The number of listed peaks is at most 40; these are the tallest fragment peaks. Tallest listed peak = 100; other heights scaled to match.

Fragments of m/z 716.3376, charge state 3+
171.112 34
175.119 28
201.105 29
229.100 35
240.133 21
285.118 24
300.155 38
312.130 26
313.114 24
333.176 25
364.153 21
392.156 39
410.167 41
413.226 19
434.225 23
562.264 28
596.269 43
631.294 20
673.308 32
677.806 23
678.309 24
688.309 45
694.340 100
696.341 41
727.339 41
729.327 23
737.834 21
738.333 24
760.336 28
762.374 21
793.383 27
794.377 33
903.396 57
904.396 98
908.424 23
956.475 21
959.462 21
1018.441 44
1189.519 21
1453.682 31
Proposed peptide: [Gln->pyro-Glu]-QALEHKDRDDYVPYTGEK
Certainty: highly likely
Close rivals: none
PTMs: cyclisation to pyroglutamate on the N-terminus
Intensity explained: 31%
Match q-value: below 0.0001
Protein match: Tropomodulin-3 (Tmod3, Q9JHJ0)
Taxon: Mus musculus
Measured neutral mass: 2145.991 Da
Peak annotations:
171.112 34 none
175.119 28 none
201.105 29 none
229.100 35 none
240.133 21 none
285.118 24 none
300.155 38 none
312.130 26 none
313.114 24 none
333.176 25 y3
364.153 21 none
392.156 39 none
410.167 41 none
413.226 19 none
434.225 23 y4
562.264 28 b5
596.269 43 b10(2+)
631.294 20 none
673.308 32 none
677.806 23 b11(2+)
678.309 24 b11(2+) iso1
688.309 45 none
694.340 100 y6
696.341 41 none
727.339 41 b12(2+)
729.327 23 y12(2+)
737.834 21 none
738.333 24 none
760.336 28 none
762.374 21 none
793.383 27 y13(2+)
794.377 33 none
903.396 57 none
904.396 98 none
908.424 23 none
956.475 21 y8
959.462 21 none
1018.441 44 none
1189.519 21 none
1453.682 31 b12

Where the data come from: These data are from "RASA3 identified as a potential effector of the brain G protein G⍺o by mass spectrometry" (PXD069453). The sample was sourced from Mus musculus. Recorded for this sample: material: whole brain lysate immunoprecipitate; treatment: control IgG IP; extract: gel plug in-gel tryptic digest. Protease: trypsin. The instrument in this experiment was Q Exactive Plus.